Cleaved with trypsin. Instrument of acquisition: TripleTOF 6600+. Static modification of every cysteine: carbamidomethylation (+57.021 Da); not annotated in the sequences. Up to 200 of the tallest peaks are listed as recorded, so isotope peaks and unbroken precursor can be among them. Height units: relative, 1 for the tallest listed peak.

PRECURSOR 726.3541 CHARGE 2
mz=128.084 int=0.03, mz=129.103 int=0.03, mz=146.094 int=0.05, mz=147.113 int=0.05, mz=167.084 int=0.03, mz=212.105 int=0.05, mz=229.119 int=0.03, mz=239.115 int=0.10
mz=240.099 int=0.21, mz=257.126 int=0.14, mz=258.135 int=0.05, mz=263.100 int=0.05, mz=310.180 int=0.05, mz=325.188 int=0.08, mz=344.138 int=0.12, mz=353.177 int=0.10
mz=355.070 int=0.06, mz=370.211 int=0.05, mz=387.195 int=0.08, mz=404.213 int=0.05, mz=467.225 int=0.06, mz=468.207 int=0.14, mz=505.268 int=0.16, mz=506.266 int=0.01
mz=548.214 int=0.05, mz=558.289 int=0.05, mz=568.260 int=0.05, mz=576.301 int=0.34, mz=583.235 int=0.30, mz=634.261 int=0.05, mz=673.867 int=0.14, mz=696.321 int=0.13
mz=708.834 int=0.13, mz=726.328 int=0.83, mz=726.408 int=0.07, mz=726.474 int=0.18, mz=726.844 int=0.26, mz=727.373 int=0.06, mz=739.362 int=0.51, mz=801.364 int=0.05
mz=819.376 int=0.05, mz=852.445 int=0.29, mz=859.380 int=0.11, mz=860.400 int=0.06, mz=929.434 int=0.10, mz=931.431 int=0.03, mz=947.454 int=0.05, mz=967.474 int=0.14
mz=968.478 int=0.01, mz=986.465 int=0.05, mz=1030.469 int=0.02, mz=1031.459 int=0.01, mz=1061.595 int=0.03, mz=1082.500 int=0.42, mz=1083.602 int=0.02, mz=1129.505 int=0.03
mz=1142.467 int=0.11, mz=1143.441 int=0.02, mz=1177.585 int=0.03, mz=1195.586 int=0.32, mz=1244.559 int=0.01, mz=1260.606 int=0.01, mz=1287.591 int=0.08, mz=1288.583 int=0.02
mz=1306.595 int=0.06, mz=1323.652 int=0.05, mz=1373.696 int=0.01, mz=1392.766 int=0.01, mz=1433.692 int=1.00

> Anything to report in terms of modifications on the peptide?
No modification to report.

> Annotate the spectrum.
- 147.113: y1 +K
- 404.213: y3 +QE
- 505.268: y4 +T
- 576.301: y5 +A
- 739.362: y6 +Y
- 852.445: y7 +L
- 967.474: y8 +D
- 1082.500: y9 +D
- 1195.586: y10 +L
- 1323.652: y11 +Q
- 257.126: b2 +QQ
- 370.211: b3 +L
- 947.454: b8
- 129.103: y1-H2O
- 387.195: y3-NH3
- 558.289: y5-H2O
- 1177.585: y10-H2O
- 1306.595: y11-NH3
- 239.115: b2-H2O
- 240.099: b2-NH3
- 353.177: b3-NH3
- 467.225: b4-H2O
- 468.207: b4-NH3
- 583.235: b5-NH3
- 696.321: b6-NH3
- 859.380: b7-NH3
- 929.434: b8-H2O
- 1030.469: b9-H2O
- 1031.459: b9-NH3
- 1287.591: b11-H2O
- 229.119: internal LD
- 968.478: y8 isotope

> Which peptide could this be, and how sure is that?
* QQLDDLYATQEK (firm)

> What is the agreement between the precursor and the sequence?
Referenced to the computed m/z of 726.3543, the error is -0.2 ppm.

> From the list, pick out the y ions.
y1, y3, y4, y5, y6, y7, y8, y9, y10 and y11.

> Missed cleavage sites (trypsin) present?
No, none.

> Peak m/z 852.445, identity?
m/z 852.445 represents y7, namely the last 7 residues (LYATQEK), charge 1+.